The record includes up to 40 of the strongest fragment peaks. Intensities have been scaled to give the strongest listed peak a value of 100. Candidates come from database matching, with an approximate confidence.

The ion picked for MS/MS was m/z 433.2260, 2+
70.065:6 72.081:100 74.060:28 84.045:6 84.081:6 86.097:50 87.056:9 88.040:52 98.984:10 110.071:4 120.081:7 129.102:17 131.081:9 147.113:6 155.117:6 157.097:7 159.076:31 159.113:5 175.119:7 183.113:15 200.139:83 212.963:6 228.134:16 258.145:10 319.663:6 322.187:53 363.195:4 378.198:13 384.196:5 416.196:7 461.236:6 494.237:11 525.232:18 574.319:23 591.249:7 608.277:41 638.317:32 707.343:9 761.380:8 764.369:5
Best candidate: NLLM[+15.9949]GSSK (firm)
Mods: oxidation on M4 | Molecular formula: C35H64N10O13S | Matched intensity: 38% | Bonds covered: 4 of 7 | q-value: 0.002 | From protein: Catechol O-methyltransferase (COMT, A7MBI7) | Protein positions: 49-56 | Species: Bos taurus | Precursor neutral mass: 864.437 Da
Assignments:
70.065 6 unknown
72.081 100 unknown
74.060 28 unknown
84.045 6 unknown
84.081 6 imm(K-NH3)
86.097 50 imm(L/I)
87.056 9 a1
88.040 52 unknown
98.984 10 unknown
110.071 4 unknown
120.081 7 unknown
129.102 17 y1-H2O
131.081 9 unknown
147.113 6 y1
155.117 6 unknown
157.097 7 unknown
159.076 31 unknown
159.113 5 unknown
175.119 7 unknown
183.113 15 unknown
200.139 83 a2
212.963 6 unknown
228.134 16 b2
258.145 10 unknown
319.663 6 y6 2+
322.187 53 unknown
363.195 4 unknown
378.198 13 y4
384.196 5 unknown
416.196 7 unknown
461.236 6 y5-CH4SO
494.237 11 unknown
525.232 18 y5
574.319 23 y6-CH4SO
591.249 7 unknown
608.277 41 unknown
638.317 32 y6
707.343 9 unknown
761.380 8 unknown
764.369 5 unknown
Probable co-eluting peptide: TGVNGDFR (2+), giving b2 159.076, y1 175.119, b3 258.145, y2 322.187, y4 494.237, y5 608.277, y6 707.343, y7 764.369

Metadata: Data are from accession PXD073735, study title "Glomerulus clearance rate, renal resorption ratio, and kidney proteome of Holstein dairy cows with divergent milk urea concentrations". Source species: Bos taurus. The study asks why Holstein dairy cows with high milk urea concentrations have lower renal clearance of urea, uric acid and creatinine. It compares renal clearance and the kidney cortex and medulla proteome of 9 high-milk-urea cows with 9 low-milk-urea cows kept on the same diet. Experimental condition: strain: German Holstein; material: kidney cortex and medulla; medium: total mixed ration, 15% crude protein. Proteolysis was carried out with trypsin. MS instrument: Q Exactive HF.